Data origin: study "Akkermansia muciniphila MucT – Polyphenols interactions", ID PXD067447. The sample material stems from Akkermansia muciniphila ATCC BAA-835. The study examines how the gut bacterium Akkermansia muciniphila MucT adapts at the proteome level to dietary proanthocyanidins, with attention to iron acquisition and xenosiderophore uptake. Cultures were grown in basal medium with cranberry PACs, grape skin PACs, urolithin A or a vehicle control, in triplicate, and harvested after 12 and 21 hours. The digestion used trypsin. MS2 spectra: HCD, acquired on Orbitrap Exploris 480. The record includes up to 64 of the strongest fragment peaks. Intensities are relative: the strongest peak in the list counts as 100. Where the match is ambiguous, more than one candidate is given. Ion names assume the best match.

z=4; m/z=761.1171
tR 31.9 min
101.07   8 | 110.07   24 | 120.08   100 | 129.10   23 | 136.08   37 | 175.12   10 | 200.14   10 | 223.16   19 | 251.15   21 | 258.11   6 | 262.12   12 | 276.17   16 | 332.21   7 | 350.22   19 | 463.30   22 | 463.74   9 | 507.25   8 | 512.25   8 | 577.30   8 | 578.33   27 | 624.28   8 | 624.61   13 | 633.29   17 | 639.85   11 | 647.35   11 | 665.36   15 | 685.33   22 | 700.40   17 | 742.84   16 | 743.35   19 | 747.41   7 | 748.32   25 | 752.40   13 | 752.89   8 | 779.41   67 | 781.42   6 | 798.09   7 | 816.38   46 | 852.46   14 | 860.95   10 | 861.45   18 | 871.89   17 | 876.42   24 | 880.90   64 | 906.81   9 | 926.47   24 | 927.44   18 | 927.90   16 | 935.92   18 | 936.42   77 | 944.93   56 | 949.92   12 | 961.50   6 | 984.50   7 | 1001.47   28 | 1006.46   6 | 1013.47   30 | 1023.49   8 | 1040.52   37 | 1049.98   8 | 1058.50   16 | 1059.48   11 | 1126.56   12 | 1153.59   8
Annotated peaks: y1 +R at 175.12, y2 +T at 276.17, y5 +NNE at 633.29, y6 +D at 748.32, y7 +K at 876.42, y8 +H at 1013.47, y8^2 at 507.25, y9 +L at 1126.56, y11^2 +NE at 685.33, y12^2 +D at 742.84, y13^2 +F at 816.38, y14^2 +E at 880.90, y15^2 +Q at 944.93, y16^2 +I at 1001.47, y17^2 +N at 1058.50, b2 +HI at 251.15, b3 +V at 350.22, b4 +I at 463.30, b5 +D at 578.33, b6 +S at 665.36, b7 +N at 779.41, b8 +F at 926.47, b8^2 at 463.74, b9 +N at 1040.52, b10^2 +I at 577.30, y14-18^2 at 871.89, y15-18^2 at 935.92, y15-17^2 at 936.42, y17-17^2 at 1049.98, b3-18 at 332.21, b6-18 at 647.35, b9-17 at 1023.49, b9-17^2 at 512.25, b16-17^2 at 949.92, a2 at 223.16, int. QE at 258.11, int. NF at 262.12, imm Q at 101.07, imm H at 110.07, imm F at 120.08
Interpretation: HIVIDSNFNIQEFDNELHKDNNETR (near certain, 99%)
Modified residues: none | Precursor mass error: +3.9 ppm | Backbone bonds with an ion: 20 of 24 | From protein: Uncharacterized protein (Amuc_0326, B2UMW0) | Residues: 90-114 | Taxon: Akkermansia muciniphila | Neutral mass: 3040.439 Da